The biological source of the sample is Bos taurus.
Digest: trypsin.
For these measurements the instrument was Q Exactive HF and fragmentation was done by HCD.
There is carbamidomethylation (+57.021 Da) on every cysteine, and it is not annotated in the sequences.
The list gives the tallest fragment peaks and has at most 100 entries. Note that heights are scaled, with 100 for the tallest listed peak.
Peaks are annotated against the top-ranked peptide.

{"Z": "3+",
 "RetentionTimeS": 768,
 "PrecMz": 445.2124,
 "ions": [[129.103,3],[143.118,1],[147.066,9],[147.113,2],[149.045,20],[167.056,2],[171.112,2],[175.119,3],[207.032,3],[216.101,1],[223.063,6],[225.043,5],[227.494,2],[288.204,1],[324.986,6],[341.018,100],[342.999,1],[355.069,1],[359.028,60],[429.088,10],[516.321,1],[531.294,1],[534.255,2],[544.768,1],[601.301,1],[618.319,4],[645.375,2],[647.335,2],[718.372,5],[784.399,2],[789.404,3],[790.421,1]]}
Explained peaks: [(129.103, "y1-H2O"), (147.113, "y1"), (544.768, "y9²⁺")]
Plausible peptides:
#1 SSAPGEYHQVMK (about even)
Observed mass: 1332.615 Da